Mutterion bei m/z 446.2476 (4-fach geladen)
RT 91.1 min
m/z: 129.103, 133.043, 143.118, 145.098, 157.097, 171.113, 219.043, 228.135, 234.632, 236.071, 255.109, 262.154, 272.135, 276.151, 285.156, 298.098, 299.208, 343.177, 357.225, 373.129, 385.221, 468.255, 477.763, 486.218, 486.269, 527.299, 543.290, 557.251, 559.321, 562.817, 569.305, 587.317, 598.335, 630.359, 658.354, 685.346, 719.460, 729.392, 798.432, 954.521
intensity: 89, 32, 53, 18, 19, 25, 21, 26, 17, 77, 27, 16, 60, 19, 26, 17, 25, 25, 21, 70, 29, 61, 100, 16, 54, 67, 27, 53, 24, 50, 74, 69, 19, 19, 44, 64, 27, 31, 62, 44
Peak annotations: 236.071 y2, 373.129 y3, 486.218 y4, 557.251 y5, 685.346 y6, 343.177 y6²⁺, 798.432 y7, 954.521 y9, 477.763 y9²⁺, 527.299 y10²⁺, 562.817 y11²⁺, 598.335 y12²⁺, 272.135 b2, 385.221 b3, 486.269 b4, 587.317 b5, 658.354 b6, 729.392 b7, 255.109 b2-NH3, 468.255 b4-H2O, 234.632 b4-H2O²⁺, 569.305 b5-H2O, 285.156 b5-H2O²⁺, 357.225 a3, 559.321 a5, 630.359 a6, 129.103 internal VG-CO, 143.118 internal AV-CO, 157.097 internal VG, 171.113 internal AV, 228.135 internal AVG, 298.098 internal HC[Carbamidomethyl], 133.043 C(cam) immonium
Shortlist:
- DRITTAAVGVLKAIHC[Carbamidomethyl]G (firm, 99%)
Molecular formula: C76H132N24O23S
Explained intensity: 90%
Bond coverage: 13 of 16

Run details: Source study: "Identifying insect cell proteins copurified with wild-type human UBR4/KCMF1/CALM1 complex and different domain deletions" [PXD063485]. Taxon: Trichoplusia ni. Human UBR4/KCMF1/CALM1 E4 ubiquitin ligase complexes (wild type and deletions of the KCMF1 ZZ-DZB domain, the UBR4 BS2 domain or the UBR4 UBL domain) were purified from insect cells. LC-MS identified insect proteins that copurify with the complexes, looking for proteins lost on domain deletion. Digests with three proteases were used to map the native N-termini of the copurified proteins. Each run is a combined search result covering several complex variants. Complexes overexpressed in High Five cells, purified by HisTrap and size-exclusion chromatography; in-solution urea denaturation, DTT/IAA, digestion with trypsin, LysC or AspN (semi-specific N-terminal search); Orbitrap Exploris 480. Sample conditions: strain: High Five cells; material: purified recombinant human UBR4/KCMF1/CALM1 complex with copurified insect proteins; extract: HisTrap affinity and size-exclusion purification. Proteolytic enzyme: Asp-N. The peptide ions were fragmented by HCD; the mass spectrometer was Orbitrap Exploris 480.